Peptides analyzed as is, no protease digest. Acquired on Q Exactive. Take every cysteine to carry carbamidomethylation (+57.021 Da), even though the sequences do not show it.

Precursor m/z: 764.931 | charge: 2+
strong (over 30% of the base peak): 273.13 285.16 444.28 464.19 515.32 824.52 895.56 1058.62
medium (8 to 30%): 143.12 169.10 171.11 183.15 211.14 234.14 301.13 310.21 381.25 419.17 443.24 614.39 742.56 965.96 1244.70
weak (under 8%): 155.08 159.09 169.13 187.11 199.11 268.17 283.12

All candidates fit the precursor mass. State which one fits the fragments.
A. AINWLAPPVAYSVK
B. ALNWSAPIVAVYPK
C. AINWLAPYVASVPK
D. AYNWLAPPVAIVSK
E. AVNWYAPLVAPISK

Pick E, AVNWYAPLVAPISK. Matching b and y ions: 0 for A, 0 for B, 0 for C, 1 for D and 10 for E.

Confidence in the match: high
Peaks accounted for: a2 (143.12); immonium W (159.09); internal-AP (169.10); b2 (171.11); internal-PL-28 (183.15); internal-PL (211.14); y2 (234.14); internal-VAP (268.17); internal-NW-28 (273.13); b3 (285.16); internal-NW (301.13); internal-PLV (310.21); internal-APLV (381.25); y4 (444.28); internal-NWY (464.19); y5 (515.32); y6 (614.39); y8 (824.52); y9 (895.56); y10 (1058.62); y11 (1244.70)